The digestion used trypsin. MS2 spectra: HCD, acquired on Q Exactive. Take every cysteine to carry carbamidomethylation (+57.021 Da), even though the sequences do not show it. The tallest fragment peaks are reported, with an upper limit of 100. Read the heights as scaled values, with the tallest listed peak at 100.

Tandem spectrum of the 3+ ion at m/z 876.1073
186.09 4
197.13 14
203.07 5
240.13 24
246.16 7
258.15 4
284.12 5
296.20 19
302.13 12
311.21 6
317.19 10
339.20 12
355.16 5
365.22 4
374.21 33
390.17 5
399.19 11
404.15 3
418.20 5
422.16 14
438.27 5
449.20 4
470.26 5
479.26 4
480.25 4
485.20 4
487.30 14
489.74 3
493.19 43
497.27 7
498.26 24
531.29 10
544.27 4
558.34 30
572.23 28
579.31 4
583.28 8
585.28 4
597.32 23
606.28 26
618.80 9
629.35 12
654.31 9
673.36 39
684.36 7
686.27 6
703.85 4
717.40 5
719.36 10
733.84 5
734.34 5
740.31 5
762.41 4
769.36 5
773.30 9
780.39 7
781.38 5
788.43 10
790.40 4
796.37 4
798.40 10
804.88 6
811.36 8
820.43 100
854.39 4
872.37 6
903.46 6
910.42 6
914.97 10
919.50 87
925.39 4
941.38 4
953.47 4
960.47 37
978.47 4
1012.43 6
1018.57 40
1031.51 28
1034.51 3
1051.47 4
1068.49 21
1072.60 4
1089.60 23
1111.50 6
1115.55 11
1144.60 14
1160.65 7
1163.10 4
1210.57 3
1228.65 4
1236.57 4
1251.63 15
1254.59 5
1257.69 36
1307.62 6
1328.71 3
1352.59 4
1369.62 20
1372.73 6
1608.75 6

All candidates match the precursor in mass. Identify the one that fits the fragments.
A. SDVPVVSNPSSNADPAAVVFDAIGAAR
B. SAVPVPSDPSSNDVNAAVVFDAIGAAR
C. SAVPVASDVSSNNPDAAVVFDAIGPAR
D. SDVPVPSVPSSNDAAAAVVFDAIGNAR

SDVPVVSNPSSNADPAAVVFDAIGAAR, labeled A. b and y ions matched: 26 for A, 13 for B, 2 for C and 8 for D.

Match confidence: 0.99
Ions assigned:
186.09 internal NA
197.13 internal VP
203.07 b2
240.13 internal PAA
246.16 y2
284.12 b3-H2O
296.20 internal VPV
302.13 b3
317.19 y3
339.20 internal PAAV
355.16 internal ADPA
374.21 y4
399.19 b4
438.27 internal PAAVV
470.26 a5
480.25 b5-H2O
487.30 y5
497.27 internal PVVSN
498.26 b5
558.34 y6
572.23 internal PSSNAD
579.31 b6-H2O
597.32 b6
629.35 y13(2+)
673.36 y7
684.36 b7
780.39 b8-H2O
798.40 b8
820.43 y8
914.97 y19(2+)
919.50 y9
1018.57 y10
1089.60 y11
1160.65 y12
1163.10 y24(2+)
1254.59 b13
1257.69 y13
1352.59 b14-NH3
1369.62 b14
1372.73 y14
1608.75 b17